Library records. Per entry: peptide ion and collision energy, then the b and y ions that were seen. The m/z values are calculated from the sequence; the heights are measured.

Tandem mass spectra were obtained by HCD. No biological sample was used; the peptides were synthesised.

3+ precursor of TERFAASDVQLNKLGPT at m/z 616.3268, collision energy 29
120.066 15 y1
217.118 24 y2
231.098 10 b2
274.140 9 y3
338.674 5 b6++
371.727 3 y7++
387.199 3 b3
435.756 2 y8++
439.704 24 b8++
489.238 6 b9++
515.319 9 y5
553.267 6 b10++
605.304 10 b5
629.362 40 y6
676.341 11 b6
742.446 37 y7
763.373 6 b7
787.420 5 b14++
815.931 12 b15++
870.504 13 y8
878.400 100 b8
977.469 30 b9
1105.527 18 b10
1332.654 3 b12

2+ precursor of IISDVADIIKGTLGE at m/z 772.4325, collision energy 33
148.060 14 y1
205.082 27 y2
227.175 100 b2
314.207 14 b3
318.166 10 y3
419.214 1 y4
429.234 42 b4
476.235 5 y5
528.303 11 b5
558.319 1 y11++
599.340 5 b6
604.330 75 y6
613.853 1 b12++
714.367 26 b7
717.414 38 y7
827.451 7 b8
830.498 16 y8
940.535 2 b9
945.525 28 y9
1016.562 47 y10
1068.630 1 b10
1115.631 10 y11
1125.651 2 b11
1226.699 5 b12
1230.658 7 y12
1317.690 50 y13
1339.783 1 b13
1430.774 3 y14

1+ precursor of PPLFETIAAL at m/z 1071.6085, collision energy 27
195.113 3 b2
308.197 26 b3
455.265 37 b4
584.308 67 b5
685.356 64 b6
764.419 1 y7
798.440 98 b7
869.477 100 b8
877.503 1 y8
940.514 84 b9
974.556 5 y9

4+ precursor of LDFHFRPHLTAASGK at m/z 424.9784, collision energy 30
147.113 46 y1
204.134 26 y2
229.118 13 b2
267.648 2 y6++
291.166 33 y3
350.847 2 b8+++
362.203 23 y4
395.556 2 y11+++
422.224 4 b10+++
433.241 32 y5
441.242 100 y12+++
441.246 100 y9++
490.265 52 y13+++
513.246 3 b4
519.296 15 y10++
525.767 41 b8++
528.607 90 y14+++
534.288 36 y6
582.309 3 b9++
592.830 78 y11++
632.833 7 b10++
660.314 2 b5
661.360 38 y12++
668.352 6 b11++
881.484 4 y9
1050.527 2 b8

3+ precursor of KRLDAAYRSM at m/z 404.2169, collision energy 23
150.058 4 y1
237.090 6 y2
257.161 23 b4++
278.631 9 y4++
292.679 12 b5++
314.150 10 y5++
328.198 16 b6++
349.668 4 y6++
541.774 14 y9++
556.255 100 y4
584.352 9 b5
627.292 40 y5
655.389 6 b6
698.329 29 y6

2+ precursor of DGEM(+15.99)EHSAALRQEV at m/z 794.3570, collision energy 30
118.086 3 y1
173.056 5 b2
302.098 24 b3
375.187 4 y3
449.134 13 b4
505.773 30 y9++
531.289 31 y4
570.294 7 y10++
578.176 10 b5
607.267 9 b11++
643.812 25 y11++
671.296 12 b12++
708.333 9 y12++
715.235 21 b6
715.410 39 y6
735.818 42 b13++
736.844 57 y13++
786.447 48 y7
802.267 13 b7
873.304 8 b8
873.479 100 y8
944.341 10 b9
1010.538 50 y9
1057.426 8 b10
1139.580 17 y10
1213.527 3 b11
1286.616 1 y11

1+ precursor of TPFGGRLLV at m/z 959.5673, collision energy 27
616.320 100 b6
729.404 46 b7
761.467 26 y7
842.488 95 b8
858.520 48 y8

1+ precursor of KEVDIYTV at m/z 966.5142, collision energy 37
219.134 18 y2
258.145 56 b2
357.213 72 b3
472.240 100 b4
585.324 27 b5

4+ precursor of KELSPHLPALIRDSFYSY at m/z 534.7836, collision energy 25
182.081 100 y1
269.113 50 y2
346.690 17 b6++
403.232 28 b7++
432.177 2 y3
451.758 1 b8++
487.277 2 b9++
519.963 7 b14+++
543.819 3 b10++
568.986 38 b15+++
623.340 51 b16+++
652.351 71 b17+++
692.373 7 b6
779.441 5 b14++
805.457 14 b7
852.975 59 b15++
934.507 18 b16++

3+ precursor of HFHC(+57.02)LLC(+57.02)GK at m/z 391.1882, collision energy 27
147.113 22 y1
204.134 34 y2
211.600 33 b3++
239.128 1 y4++
285.135 37 b2
291.616 71 b4++
348.158 35 b5++
364.165 89 y3
375.685 11 y6++
404.700 12 b6++
422.194 30 b3
444.215 17 y7++
477.249 100 y4
484.715 3 b7++
513.226 1 b8++
517.749 13 y8++
582.224 27 b4
590.333 37 y5
695.308 17 b5
750.364 26 y6
808.392 11 b6

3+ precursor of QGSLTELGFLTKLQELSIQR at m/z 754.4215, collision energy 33
175.119 22 y1
186.087 24 b2
273.119 19 b3
303.178 14 y2
386.203 4 b4
416.262 12 y3
437.243 1 y7++
487.251 1 b5
493.785 1 y8++
503.294 45 y4
557.833 27 y9++
608.356 27 y10++
616.378 44 y5
664.898 19 y11++
738.433 17 y12++
745.420 60 y6
766.943 71 y13++
786.399 1 b8
823.485 51 y14++
873.479 96 y7
879.985 6 b16++
888.007 35 y15++
933.468 1 b9
938.531 46 y16++
986.563 100 y8
995.073 10 y17++
1038.589 13 y18++
1067.099 12 y19++
1114.658 32 y9
1147.599 1 b11
1215.706 41 y10
1328.790 14 y11
1475.858 3 y12
1532.880 7 y13
1645.964 1 y14

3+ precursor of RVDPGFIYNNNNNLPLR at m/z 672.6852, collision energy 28
175.119 11 y1
256.177 2 b2
288.203 3 y2
336.677 3 b6++
371.204 36 b3
385.256 76 y3
393.219 4 b7++
477.759 1 y8++
498.340 15 y4
525.278 18 b5
534.781 1 y9++
588.793 4 b10++
612.383 14 y5
616.313 2 y10++
645.815 3 b11++
672.346 100 b6
672.855 15 y11++
702.836 3 b12++
726.426 17 y6
759.858 4 b13++
785.430 63 b7
816.400 7 b14++
823.426 5 y14++
840.469 15 y7
948.494 20 b8
954.512 18 y8
1062.537 9 b9
1068.554 20 y9
1176.580 3 b10
1231.618 10 y10
1290.623 2 b11

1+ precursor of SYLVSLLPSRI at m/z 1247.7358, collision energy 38
251.103 89 b2
288.203 6 y2
364.187 100 b3
375.235 2 y3
463.255 24 b4
472.288 33 y4
550.287 23 b5
585.372 11 y5
663.371 6 b6
698.456 6 y6
776.455 2 b7
785.488 4 y7
884.556 3 y8
1116.641 13 b10